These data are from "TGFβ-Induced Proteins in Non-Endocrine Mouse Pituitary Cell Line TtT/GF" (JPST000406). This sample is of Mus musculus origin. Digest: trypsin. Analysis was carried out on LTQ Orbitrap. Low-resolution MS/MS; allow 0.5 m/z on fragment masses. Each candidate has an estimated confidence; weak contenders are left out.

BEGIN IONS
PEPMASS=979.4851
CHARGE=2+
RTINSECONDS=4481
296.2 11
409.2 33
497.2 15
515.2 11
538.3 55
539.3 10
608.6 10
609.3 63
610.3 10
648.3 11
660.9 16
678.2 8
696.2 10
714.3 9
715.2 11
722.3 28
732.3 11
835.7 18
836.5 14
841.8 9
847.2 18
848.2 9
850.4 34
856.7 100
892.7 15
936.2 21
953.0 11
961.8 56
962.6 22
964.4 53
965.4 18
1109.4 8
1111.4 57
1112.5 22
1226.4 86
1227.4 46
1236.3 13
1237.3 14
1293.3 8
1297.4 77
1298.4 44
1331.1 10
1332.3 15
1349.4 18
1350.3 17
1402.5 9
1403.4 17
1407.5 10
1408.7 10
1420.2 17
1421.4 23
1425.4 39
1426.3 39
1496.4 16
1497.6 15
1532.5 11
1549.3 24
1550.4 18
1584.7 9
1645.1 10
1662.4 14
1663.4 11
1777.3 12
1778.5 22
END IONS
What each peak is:
  296.2 y_2 +DR[+6.0201]
  409.2 y_3 +L
  538.3 y_4 +E
  609.3 y_5 +A
  722.3 y_6 +L
  850.4 y_7 +Q
  964.4 y_8 +N
  1111.4 y_9 +F
  1226.4 y_10 +D
  1297.4 y_11 +A
  1425.4 y_12 +Q
  1496.4 y_13 +A
  835.7 y_15^2+ +SS
  732.3 b_8
  847.2 b_9 +D
  1236.3 b_12 +FNQ
  1349.4 b_13 +L
  1407.5 y_12-H2O
  515.2 b_6-H2O
  714.3 b_8-H2O
  715.2 b_8-NH3
  1402.5 b_14-H2O
  1403.4 b_14-NH3
  1532.5 b_15-NH3
  539.3 y_4 isotope
  610.3 y_5 isotope
  848.2 b_9 isotope
  965.4 y_8 isotope
  1112.5 y_9 isotope
  1227.4 y_10 isotope
  1298.4 y_11 isotope
  1350.3 b_13 isotope
  1426.3 y_12 isotope
  1497.6 y_13 isotope
Sequence: SSLSSAQADFNQLAELDR[+6.0201] (almost certain)
Elemental formula: C75[13C]6H130N24O32 | Theoretical neutral mass: 1956.9484 Da | Share of listed intensity explained: 63% | Bond coverage: 13 of 17 | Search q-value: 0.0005 | Source protein: Spectrin alpha chain, non-erythrocytic 1 (Sptan1, P16546) | Residues: 2138-2155 | Protein's organism: Mus musculus | Neutral mass: 1956.956 Da